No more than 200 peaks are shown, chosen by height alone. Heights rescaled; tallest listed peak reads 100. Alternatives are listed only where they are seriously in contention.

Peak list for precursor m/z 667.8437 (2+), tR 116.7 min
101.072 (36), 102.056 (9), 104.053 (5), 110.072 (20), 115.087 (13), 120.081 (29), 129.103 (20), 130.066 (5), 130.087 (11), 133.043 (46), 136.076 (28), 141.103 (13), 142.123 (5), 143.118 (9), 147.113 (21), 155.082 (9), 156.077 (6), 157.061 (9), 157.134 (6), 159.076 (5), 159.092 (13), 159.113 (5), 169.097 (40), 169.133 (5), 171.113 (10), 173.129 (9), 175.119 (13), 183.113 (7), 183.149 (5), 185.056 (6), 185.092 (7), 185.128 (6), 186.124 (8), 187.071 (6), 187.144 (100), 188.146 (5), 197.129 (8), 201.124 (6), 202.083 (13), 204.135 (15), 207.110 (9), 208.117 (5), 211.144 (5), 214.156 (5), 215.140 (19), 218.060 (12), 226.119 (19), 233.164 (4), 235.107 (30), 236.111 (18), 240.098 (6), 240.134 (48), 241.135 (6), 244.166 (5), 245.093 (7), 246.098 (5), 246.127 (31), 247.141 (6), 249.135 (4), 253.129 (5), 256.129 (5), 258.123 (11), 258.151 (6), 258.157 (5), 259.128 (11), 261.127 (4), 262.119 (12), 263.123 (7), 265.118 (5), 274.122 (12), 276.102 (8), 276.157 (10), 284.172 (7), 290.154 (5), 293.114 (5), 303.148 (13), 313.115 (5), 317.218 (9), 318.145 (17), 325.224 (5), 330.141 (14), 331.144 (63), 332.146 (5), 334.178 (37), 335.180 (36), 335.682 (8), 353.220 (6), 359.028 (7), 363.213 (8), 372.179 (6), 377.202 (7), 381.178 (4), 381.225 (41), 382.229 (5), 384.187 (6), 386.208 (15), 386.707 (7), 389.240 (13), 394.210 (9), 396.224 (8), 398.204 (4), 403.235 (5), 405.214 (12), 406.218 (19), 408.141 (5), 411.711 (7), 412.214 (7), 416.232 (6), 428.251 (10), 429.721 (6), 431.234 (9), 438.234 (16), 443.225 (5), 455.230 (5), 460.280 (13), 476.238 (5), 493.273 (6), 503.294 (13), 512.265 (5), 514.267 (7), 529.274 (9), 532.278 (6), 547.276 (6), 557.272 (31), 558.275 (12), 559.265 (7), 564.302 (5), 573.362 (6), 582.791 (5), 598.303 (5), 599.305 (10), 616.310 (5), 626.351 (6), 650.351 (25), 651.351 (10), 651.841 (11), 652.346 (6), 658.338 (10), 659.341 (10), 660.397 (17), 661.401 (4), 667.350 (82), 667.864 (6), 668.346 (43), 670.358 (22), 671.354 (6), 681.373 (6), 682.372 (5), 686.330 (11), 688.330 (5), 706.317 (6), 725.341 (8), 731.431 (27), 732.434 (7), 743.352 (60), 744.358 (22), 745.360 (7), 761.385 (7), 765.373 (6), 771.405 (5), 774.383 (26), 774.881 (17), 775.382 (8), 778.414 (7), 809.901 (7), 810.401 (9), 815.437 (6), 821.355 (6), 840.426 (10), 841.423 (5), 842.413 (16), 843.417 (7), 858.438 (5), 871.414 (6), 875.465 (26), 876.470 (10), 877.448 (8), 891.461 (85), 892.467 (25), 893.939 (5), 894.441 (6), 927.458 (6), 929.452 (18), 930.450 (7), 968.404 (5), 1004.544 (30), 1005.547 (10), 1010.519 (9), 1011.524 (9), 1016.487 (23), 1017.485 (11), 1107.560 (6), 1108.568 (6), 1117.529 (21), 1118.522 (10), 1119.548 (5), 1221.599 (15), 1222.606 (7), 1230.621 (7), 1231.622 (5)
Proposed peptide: LGC[+57.0215]IC[+57.0215]ASLALEK (high)
Theoretical neutral mass: 1333.6734 Da | Precursor mass error: -0.4 ppm | Bonds covered: 11 of 11 | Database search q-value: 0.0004 | Taxon: Gallus gallus | Precursor neutral mass: 1333.673 Da
Fragment matches:
  102.056 immonium E
  129.103 y1-H2O
  130.087 y1-NH3
  133.043 immonium C(cam)
  143.118 a2
  147.113 y1
  171.113 b2
  276.157 y2
  303.148 a3
  331.144 b3
  332.146 b3 iso1
  389.240 y3
  460.280 y4
  573.362 y5
  582.791 y10²⁺
  660.397 y6
  661.401 y6 iso1
  731.431 y7
  732.434 y7 iso1
  891.461 y8
  892.467 y8 iso1
  1004.544 y9
  1005.547 y9 iso1
  1221.599 y11
  1222.606 y11 iso1

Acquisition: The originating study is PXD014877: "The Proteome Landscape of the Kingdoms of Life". Digestion enzyme: trypsin. Acquired on Q Exactive with HCD.